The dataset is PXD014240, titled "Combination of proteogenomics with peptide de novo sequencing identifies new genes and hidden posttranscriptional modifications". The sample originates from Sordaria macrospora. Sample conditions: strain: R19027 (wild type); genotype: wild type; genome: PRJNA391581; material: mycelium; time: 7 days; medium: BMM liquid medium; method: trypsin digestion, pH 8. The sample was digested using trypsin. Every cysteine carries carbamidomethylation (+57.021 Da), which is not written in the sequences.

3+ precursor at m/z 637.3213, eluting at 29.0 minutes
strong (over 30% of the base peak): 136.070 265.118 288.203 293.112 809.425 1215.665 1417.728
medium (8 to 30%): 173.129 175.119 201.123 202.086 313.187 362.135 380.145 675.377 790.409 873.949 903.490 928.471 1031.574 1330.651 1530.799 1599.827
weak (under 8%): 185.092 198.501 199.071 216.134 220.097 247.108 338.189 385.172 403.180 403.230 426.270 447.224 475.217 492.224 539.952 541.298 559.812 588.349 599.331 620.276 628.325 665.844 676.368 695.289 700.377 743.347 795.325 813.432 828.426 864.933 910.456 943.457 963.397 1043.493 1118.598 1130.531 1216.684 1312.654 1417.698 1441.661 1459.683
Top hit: YESLSDPSKLDSGKDLR
ID confidence: almost certain
Formula: C81H132N22O31
Calculated mass: 1908.9429 Da
Cleavages seen: 15 of 16
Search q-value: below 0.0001
Protein match: Histidine kinase/HSP90-like ATPase domain-containing protein (SMACR_04445, A0A8S8ZWW4)
Taxon: Sordaria macrospora
Assigned peaks: 173.129 (int SL-CO), 175.119 (y_1), 185.092 (int PS), 201.123 (int SL), 216.134 (int SK), 265.118 (a_2), 288.203 (y_2), 293.112 (b_2), 313.187 (int PSK), 338.189 (y_6++), 362.135 (b_3-H2O), 380.145 (b_3), 403.180 (int SLSD), 403.230 (y_3), 426.270 (int PSKL), 475.217 (b_4-H2O), 539.952 (y_15+++), 541.298 (int PSKLD), 559.812 (y_10++), 588.349 (y_5), 599.331 (y_11-H2O++), 628.325 (int PSKLDS), 665.844 (y_12++), 675.377 (y_6), 695.289 (b_6), 790.409 (y_7), 809.425 (y_15++), 864.933 (y_16-H2O++), 873.949 (y_16++), 903.490 (y_8), 1031.574 (y_9), 1215.665 (y_11), 1417.728 (y_13), 1530.799 (y_14), 1599.827 (y_15-H2O)